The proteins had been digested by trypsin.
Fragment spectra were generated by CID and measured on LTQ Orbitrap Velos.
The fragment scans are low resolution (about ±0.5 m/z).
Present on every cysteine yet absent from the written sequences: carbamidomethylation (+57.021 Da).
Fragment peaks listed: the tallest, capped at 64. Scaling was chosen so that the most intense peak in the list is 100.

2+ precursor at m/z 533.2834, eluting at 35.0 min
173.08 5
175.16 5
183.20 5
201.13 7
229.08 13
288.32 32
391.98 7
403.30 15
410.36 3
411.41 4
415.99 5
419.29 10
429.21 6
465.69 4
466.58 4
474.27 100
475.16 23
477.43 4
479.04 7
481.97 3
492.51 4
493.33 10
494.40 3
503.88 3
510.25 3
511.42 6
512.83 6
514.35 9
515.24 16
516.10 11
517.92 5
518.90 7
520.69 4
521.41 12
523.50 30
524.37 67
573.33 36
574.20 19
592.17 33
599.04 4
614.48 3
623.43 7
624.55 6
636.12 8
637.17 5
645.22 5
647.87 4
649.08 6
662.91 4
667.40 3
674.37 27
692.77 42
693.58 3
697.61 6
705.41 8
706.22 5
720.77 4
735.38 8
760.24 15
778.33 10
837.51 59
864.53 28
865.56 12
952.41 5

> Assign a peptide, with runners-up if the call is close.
{"IDYTVADIR": "99%"}

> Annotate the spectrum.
{"y1": 175.16, "a2": 201.13, "b2": 229.08, "y2": 288.32, "y3": 403.30, "y7^2": 419.29, "y4": 474.27, "b4": 493.33, "b4 isotope": 494.40, "precursor-18^2": 524.37, "y5": 573.33, "b5": 592.17, "y6": 674.37, "b7-18": 760.24, "b7": 778.33, "y7": 837.51, "y8": 952.41}

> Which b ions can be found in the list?
b2, b4, b5 and b7.